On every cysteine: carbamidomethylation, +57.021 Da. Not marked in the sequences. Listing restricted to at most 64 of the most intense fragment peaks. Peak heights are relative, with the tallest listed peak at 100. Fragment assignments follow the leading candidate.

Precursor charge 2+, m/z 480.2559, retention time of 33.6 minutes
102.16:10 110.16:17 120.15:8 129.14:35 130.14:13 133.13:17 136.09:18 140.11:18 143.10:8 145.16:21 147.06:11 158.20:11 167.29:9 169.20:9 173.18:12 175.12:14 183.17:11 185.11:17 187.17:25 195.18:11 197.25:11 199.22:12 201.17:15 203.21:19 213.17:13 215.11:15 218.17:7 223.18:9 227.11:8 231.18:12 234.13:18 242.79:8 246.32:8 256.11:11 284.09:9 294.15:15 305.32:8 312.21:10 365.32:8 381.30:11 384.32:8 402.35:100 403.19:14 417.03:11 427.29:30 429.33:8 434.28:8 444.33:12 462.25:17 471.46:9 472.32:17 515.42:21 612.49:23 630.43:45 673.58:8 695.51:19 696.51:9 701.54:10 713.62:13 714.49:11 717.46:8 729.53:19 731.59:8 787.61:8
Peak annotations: y4 402.35, y6 630.43, y1-H2O 129.14, b4-H2O 427.29, y5 515.42, y7 729.53, a2 203.21, y2 234.13, y4 isotope 403.19, b2-H2O 213.17, b2 231.18, y1 147.06, a1 102.16, b3-H2O 312.21, p-H2O^2 471.46, y3 305.32, y4-H2O 384.32, y7^2 365.32
Proposed sequence: ETVDIPASK (confidence 99%)
Modified residues: none; Elemental formula: C41H70N10O16; Intensity explained: 41%; Backbone bonds with an ion: 7 of 8; Source protein: Small ribosomal subunit protein uS8 (rpsH, Q9RSL4); Residues: 22-30; Protein's organism: Deinococcus radiodurans; Neutral mass: 958.497 Da

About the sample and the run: Cleaved with trypsin. Method used for fragmentation: HCD. Fragment tolerance: 0.5 m/z.